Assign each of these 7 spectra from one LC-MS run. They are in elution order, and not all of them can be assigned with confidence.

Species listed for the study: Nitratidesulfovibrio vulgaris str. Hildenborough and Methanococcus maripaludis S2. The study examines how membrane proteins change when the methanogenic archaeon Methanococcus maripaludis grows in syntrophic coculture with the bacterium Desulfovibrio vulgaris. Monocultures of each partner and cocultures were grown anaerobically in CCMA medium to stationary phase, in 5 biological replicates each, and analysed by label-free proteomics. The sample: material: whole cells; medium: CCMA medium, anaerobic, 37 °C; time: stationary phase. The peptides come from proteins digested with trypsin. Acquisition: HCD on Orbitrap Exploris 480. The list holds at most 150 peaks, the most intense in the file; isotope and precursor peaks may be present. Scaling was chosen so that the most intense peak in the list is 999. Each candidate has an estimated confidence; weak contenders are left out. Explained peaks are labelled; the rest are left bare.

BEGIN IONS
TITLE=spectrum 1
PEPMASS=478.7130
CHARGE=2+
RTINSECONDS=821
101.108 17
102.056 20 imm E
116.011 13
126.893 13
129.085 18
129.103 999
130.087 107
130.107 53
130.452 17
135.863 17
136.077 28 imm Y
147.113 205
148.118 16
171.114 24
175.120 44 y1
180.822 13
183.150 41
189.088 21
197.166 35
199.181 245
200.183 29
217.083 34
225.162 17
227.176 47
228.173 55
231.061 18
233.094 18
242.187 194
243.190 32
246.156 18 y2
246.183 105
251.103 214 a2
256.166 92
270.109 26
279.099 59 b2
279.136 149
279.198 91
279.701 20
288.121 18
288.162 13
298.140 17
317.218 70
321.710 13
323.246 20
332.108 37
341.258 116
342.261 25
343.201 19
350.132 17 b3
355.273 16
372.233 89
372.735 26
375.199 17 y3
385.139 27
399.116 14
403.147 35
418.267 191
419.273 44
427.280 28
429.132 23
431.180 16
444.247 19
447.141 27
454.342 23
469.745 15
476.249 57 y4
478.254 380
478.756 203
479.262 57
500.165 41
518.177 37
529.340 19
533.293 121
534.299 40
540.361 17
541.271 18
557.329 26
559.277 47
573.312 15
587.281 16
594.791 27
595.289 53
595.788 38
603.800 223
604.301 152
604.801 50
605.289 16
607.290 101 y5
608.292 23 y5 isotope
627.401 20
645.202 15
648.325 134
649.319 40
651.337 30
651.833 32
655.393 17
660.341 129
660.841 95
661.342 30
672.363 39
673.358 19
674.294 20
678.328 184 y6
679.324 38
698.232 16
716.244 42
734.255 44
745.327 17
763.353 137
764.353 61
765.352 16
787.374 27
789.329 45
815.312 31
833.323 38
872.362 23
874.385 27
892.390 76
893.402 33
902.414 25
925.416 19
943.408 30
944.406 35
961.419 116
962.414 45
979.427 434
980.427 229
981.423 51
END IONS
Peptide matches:
#1 DYAMTEAR [85%]
Mass error: +4.7 ppm
Backbone bonds with an ion: 6 of 7
From protein: Methyl-accepting chemotaxis protein (DVU_1884, Q72AV6)
Species: Nitratidesulfovibrio vulgaris
Order not shown by the fragments: D1-Y2

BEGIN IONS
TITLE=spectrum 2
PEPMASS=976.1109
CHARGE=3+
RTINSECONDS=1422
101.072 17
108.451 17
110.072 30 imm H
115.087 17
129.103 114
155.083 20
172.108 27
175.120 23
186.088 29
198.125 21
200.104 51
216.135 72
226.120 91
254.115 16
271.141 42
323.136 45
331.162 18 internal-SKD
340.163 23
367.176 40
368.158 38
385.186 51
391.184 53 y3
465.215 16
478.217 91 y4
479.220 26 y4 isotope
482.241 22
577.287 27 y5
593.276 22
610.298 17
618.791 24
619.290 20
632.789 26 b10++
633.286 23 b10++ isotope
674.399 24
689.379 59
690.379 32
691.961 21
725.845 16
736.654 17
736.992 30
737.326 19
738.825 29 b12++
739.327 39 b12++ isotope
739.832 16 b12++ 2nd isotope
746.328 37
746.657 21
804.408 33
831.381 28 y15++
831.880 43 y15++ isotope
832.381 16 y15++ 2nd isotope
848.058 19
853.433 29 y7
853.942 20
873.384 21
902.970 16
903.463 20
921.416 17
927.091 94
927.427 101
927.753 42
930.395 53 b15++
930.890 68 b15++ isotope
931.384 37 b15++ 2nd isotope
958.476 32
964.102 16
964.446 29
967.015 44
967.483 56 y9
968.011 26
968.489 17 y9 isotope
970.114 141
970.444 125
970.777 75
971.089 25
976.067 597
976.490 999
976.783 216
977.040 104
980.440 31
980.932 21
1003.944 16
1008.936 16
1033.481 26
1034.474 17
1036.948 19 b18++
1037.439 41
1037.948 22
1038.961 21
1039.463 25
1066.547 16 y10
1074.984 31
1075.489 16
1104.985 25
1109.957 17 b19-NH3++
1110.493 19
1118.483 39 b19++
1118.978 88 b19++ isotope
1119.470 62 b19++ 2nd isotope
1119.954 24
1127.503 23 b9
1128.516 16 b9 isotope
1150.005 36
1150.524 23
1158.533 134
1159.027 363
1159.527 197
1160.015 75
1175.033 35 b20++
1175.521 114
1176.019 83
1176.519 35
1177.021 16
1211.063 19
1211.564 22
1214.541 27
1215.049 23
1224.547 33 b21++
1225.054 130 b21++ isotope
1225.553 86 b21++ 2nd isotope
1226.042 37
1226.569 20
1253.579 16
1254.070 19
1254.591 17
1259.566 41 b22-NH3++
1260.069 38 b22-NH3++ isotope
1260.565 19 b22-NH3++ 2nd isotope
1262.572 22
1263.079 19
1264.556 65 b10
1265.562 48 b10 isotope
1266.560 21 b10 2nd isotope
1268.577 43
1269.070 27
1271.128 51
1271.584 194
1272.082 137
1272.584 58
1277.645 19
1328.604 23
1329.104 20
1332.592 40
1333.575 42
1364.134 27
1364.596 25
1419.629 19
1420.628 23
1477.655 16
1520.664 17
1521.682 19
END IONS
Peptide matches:
#1 VMEDVHREMHPDMHDVGGYLVSKDE via the M+1 peak [90%]
Backbone bonds with an ion: 10 of 24
From protein: NAD-dependent epimerase/dehydratase family protein (DVU_0342, Q72F72)
Species: Nitratidesulfovibrio vulgaris
Order not shown by the fragments: V1-M9, P11-D12, M13-D15, K23-E25

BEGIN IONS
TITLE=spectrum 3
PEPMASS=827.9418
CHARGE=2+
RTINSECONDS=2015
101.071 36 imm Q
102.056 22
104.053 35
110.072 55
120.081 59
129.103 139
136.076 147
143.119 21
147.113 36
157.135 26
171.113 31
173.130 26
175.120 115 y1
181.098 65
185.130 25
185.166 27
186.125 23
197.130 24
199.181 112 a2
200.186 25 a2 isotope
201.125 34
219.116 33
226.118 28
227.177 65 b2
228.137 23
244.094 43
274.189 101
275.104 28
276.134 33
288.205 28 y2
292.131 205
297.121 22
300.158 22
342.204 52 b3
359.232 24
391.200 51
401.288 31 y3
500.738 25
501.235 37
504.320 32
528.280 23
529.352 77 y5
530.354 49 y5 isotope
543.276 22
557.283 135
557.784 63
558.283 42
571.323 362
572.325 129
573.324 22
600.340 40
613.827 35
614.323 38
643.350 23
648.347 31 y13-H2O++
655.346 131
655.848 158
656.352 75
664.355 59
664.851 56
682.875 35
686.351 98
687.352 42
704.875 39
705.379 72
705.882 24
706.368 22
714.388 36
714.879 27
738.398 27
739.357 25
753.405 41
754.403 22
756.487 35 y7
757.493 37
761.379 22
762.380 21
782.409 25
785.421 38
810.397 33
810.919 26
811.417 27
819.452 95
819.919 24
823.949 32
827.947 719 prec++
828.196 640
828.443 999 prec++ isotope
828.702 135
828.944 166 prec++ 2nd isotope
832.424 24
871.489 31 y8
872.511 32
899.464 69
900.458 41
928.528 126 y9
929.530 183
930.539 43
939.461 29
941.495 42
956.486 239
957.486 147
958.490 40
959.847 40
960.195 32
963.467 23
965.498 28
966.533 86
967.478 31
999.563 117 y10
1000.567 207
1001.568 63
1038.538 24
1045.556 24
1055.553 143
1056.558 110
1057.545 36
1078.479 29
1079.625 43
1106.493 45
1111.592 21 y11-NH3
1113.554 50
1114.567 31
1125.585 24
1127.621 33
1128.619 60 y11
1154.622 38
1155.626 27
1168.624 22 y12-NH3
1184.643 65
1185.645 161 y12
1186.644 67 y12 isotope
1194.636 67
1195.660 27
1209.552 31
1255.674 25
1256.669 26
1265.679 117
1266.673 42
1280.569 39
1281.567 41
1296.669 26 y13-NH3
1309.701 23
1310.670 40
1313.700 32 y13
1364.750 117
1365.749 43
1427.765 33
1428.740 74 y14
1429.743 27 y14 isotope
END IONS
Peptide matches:
#1 LLDQGQ(+0.98)AGDNIGALLR [80%]
#2 LLDQ(+0.98)GQAGDNIGALLR [15%]
Localization is not certain.
From protein: Elongation factor Tu (tuf, Q727D5)
Species: Nitratidesulfovibrio vulgaris

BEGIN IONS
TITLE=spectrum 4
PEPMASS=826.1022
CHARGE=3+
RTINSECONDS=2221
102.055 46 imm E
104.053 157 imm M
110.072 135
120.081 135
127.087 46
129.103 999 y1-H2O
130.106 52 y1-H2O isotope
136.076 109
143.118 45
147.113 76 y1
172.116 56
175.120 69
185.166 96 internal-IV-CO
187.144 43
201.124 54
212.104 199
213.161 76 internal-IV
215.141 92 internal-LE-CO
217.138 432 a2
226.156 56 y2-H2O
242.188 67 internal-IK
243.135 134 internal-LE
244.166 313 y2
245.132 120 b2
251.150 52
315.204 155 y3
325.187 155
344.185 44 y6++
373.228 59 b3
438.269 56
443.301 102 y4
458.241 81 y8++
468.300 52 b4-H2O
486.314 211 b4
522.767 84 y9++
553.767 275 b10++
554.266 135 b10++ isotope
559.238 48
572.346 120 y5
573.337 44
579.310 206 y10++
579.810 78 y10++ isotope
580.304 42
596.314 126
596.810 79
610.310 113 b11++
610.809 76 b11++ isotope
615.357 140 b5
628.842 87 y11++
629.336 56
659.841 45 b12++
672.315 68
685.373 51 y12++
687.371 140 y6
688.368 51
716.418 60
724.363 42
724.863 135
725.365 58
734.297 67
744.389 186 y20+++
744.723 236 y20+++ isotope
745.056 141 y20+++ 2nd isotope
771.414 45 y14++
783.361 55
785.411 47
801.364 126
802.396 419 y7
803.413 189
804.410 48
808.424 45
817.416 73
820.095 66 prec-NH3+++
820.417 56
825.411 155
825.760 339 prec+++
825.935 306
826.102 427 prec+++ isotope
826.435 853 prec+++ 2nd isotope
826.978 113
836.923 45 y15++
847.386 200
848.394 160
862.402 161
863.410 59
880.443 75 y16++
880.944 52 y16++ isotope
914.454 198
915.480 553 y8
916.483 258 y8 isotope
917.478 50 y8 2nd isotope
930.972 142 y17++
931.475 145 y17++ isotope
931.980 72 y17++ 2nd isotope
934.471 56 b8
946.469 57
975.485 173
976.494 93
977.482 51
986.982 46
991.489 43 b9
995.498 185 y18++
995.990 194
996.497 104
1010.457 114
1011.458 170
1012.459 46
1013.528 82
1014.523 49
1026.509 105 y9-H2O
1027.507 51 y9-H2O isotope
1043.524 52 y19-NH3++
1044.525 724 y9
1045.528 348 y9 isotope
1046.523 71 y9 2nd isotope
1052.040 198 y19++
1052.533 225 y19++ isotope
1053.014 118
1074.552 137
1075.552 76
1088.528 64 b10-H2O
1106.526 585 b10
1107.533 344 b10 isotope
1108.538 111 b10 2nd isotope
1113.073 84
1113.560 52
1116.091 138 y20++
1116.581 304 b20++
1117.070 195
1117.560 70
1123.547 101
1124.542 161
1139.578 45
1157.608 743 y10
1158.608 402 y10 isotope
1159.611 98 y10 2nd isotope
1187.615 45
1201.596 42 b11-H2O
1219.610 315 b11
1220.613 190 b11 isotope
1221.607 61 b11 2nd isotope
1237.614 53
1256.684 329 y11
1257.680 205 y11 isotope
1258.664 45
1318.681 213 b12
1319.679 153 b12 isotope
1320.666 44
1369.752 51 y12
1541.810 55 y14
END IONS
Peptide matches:
#1 MIKLETSMGDIVIELDDEKAPK via the M+1 peak [99%]
Backbone bonds with an ion: 20 of 21
From protein: Peptidyl-prolyl cis-trans isomerase (ppiB-2, Q72AW7)
Species: Nitratidesulfovibrio vulgaris
Order not shown by the fragments: M1-I2

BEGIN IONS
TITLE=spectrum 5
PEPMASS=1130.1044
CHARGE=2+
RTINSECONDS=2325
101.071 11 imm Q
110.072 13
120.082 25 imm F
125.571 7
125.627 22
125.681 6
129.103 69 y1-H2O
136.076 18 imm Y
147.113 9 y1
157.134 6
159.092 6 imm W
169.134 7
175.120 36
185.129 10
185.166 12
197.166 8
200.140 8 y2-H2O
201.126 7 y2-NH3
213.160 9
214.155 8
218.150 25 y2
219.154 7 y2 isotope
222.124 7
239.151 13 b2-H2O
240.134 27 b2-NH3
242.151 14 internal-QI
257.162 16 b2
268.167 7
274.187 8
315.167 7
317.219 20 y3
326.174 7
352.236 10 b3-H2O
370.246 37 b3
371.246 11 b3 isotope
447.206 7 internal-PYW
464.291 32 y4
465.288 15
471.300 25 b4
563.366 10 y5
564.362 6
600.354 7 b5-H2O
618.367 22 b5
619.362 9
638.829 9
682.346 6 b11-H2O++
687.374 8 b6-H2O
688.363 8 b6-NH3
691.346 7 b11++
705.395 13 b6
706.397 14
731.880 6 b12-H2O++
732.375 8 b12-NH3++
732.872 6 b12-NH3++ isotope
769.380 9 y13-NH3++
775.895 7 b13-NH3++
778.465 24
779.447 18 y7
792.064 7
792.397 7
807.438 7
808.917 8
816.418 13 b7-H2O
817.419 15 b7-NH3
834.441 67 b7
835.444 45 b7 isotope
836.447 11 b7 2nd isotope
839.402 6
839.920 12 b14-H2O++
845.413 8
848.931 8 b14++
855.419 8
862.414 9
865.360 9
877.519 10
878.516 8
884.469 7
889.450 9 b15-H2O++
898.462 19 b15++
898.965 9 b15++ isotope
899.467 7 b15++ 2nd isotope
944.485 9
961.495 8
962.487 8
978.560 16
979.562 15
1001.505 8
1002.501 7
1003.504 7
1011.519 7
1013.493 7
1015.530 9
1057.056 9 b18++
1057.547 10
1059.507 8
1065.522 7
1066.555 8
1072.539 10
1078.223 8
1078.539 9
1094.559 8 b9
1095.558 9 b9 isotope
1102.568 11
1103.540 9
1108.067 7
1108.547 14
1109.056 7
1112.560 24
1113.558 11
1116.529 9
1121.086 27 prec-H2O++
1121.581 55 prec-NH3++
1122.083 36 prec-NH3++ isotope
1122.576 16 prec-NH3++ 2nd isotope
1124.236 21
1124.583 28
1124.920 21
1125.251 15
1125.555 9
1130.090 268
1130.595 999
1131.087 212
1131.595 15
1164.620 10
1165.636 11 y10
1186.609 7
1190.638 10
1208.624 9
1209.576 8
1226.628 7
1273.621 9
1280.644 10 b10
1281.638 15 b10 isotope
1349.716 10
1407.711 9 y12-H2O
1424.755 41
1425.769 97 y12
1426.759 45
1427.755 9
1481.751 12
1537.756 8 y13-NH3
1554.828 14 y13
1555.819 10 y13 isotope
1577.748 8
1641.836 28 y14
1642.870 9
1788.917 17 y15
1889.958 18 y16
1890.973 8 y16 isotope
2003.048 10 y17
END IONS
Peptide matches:
#1 KQITFSEPYWTVSQ(+0.98)VFVAK [60%]
#2 KQITFSEPYWTVSQVFVAK via the M+1 peak [30%]
Deamidation and a 13C precursor both add about 1 Da.
From protein: Amino acid ABC transporter, periplasmic amino acid-binding protein (DVU_0386, Q72F29)
Species: Nitratidesulfovibrio vulgaris

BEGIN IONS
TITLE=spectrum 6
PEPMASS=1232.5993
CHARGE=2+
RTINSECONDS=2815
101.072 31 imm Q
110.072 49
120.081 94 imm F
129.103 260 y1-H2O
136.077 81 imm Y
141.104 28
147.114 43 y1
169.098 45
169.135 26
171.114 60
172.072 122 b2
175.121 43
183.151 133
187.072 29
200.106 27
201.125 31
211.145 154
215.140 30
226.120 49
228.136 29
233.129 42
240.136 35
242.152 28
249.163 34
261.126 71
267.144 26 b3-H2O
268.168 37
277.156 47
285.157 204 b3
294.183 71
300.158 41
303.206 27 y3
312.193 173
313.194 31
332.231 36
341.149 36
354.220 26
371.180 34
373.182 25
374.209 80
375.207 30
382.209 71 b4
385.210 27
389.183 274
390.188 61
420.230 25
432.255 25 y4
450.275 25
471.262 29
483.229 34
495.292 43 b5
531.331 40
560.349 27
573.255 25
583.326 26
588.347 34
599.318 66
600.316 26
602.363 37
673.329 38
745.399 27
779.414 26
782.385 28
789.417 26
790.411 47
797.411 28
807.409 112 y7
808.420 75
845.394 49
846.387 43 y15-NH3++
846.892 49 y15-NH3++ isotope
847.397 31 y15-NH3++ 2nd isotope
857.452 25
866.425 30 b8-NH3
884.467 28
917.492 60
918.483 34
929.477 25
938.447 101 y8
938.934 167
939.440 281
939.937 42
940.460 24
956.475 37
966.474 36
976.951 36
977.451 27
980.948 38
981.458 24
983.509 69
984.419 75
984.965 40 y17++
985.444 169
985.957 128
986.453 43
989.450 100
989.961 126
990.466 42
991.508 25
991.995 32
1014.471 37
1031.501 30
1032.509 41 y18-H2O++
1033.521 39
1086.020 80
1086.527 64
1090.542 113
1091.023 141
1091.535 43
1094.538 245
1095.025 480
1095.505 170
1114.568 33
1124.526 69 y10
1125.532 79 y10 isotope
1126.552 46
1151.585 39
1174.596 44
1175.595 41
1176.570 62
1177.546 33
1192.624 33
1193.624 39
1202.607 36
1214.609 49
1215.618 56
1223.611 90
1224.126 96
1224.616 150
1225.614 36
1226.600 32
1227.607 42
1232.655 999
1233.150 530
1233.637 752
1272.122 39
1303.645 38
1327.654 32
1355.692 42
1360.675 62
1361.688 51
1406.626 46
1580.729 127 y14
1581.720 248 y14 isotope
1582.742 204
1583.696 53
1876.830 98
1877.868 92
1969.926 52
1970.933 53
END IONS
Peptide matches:
#1 NGIPLPYQPEMVADMPFMEGVK via the M+1 peak [65%]
#2 NGIPLPYQ(+0.98)PEMVADMPFMEGVK [20%]
Deamidation and a 13C precursor both add about 1 Da.
From protein: tRNA pseudouridine synthase B (truB, Q72ER4)
Species: Nitratidesulfovibrio vulgaris

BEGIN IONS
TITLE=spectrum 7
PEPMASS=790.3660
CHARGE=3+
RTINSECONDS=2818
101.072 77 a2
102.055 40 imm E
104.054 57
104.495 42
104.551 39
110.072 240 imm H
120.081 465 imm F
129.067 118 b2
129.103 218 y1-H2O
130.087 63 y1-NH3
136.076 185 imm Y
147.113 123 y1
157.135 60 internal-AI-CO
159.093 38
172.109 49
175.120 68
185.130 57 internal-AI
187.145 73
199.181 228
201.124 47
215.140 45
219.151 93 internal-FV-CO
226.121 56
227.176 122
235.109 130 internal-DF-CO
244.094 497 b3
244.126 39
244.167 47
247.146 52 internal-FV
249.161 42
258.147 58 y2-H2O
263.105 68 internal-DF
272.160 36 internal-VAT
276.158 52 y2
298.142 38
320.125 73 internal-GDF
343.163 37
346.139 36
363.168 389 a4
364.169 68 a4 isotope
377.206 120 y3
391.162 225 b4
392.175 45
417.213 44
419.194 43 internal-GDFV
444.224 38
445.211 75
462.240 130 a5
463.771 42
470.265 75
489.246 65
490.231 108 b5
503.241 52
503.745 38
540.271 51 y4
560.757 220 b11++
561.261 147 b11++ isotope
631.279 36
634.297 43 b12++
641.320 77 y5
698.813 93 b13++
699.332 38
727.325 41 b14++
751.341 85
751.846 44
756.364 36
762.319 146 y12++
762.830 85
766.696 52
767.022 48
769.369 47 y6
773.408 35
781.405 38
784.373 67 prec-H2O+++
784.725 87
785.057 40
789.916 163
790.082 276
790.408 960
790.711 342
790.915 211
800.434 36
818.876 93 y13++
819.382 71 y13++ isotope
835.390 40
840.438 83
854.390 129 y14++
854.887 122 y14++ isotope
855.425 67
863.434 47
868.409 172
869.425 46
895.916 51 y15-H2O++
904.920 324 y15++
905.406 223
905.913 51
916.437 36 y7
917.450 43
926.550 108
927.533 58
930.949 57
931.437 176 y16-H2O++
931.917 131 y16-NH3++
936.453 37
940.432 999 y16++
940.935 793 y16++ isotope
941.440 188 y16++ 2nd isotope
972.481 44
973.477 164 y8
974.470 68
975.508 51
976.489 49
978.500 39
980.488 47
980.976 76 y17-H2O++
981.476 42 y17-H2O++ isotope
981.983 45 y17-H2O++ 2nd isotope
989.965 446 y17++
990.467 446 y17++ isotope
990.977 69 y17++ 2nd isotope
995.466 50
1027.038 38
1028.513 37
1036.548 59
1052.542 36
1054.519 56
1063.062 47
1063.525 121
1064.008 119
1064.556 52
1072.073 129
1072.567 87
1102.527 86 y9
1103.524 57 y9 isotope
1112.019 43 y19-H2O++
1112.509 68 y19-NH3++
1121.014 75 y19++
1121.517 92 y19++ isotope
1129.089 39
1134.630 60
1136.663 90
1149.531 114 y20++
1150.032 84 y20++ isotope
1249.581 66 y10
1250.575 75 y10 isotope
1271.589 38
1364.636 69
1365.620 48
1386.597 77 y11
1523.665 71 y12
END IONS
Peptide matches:
#1 AGDFVATAIHDFEGFQTYTEK with a sodium ion in place of a proton (+21.982 Da); the site is not settled [90%]
From protein: ThiJ/PfpI family protein (DVU_0995, Q72DD4)
Species: Nitratidesulfovibrio vulgaris